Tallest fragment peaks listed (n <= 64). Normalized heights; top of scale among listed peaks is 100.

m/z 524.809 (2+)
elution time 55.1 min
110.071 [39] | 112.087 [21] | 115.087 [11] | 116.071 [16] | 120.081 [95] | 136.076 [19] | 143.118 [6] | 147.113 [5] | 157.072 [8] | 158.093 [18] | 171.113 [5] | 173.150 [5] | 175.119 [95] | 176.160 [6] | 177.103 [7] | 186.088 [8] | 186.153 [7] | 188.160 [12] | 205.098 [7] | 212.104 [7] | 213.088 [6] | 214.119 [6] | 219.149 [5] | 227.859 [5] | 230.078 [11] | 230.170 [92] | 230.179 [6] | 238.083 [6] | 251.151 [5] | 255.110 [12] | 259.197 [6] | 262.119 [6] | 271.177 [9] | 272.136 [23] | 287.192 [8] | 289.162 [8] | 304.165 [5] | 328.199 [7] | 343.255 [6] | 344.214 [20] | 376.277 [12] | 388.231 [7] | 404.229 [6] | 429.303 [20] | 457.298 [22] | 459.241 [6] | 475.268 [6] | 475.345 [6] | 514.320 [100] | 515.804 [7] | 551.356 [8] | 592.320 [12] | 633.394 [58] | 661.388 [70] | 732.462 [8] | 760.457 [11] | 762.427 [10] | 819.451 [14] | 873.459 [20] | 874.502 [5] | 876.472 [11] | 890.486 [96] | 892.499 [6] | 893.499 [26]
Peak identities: [(175.119, "y1"), (289.162, "y2"), (388.231, "y3"), (592.320, "y5"), (762.427, "y7"), (287.192, "b1"), (344.214, "b2"), (457.298, "b3"), (514.320, "b4"), (661.388, "b5"), (760.457, "b6"), (874.502, "b7"), (158.093, "y1-NH3"), (272.136, "y2-NH3"), (259.197, "a1"), (429.303, "a3"), (633.394, "a5"), (732.462, "a6"), (515.804, "precursor-H2O²⁺"), (143.118, "int(GI-CO)"), (171.113, "int(GI)"), (177.103, "int(GF-CO)"), (205.098, "int(GF)"), (214.119, "int(VN)"), (304.165, "int(GFV)"), (112.087, "R-NH3 immonium"), (120.081, "F immonium"), (230.170, "whole tag")]
Candidates: {"(tmt)-GGIGFVNR": 0.99}
Modifications: a TMT 6/10/11-plex tag on the N-terminus
Monoisotopic mass: 1047.6028 Da
Cleavages seen: 7 of 7
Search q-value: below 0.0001
Protein match: Krueppel homolog 2 (Kr-h2, Q9V447)
Protein positions: 257-264
Organism: Drosophila melanogaster
Neutral mass: 1047.603 Da

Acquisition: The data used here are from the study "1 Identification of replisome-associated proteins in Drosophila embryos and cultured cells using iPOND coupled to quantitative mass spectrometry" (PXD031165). Sample source (organism): Drosophila melanogaster. Recorded for this sample: extract: iPOND streptavidin pull-down of EdU-labelled nascent chromatin; multiplexed conditions: EdU pulse and thymidine chase replicates. Proteins were proteolysed with trypsin. Fragmentation was carried out by HCD.